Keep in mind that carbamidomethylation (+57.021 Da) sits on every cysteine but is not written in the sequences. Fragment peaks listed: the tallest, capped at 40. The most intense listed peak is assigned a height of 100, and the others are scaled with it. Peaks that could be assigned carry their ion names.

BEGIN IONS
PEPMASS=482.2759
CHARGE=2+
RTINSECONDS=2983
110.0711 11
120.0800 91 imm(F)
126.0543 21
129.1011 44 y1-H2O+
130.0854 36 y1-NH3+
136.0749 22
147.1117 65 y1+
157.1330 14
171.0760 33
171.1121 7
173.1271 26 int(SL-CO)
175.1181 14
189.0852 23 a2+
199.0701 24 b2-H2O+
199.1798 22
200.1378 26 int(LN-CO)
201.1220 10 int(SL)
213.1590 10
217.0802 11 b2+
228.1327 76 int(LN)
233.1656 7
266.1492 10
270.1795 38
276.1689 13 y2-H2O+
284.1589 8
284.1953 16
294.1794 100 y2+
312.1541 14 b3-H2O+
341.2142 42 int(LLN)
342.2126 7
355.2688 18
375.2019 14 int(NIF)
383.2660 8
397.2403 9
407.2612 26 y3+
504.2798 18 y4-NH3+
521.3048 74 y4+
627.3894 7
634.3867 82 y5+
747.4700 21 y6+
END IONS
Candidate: ESLLNIFK
Match confidence: confident
Chemical formula: C45H74N10O13; Mass error: -6.7 ppm; Cleavages seen: 6 of 7; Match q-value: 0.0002

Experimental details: Peptides were generated by digestion with trypsin. The measurements used Orbitrap Exploris 480 as the mass spectrometer and HCD for fragmentation.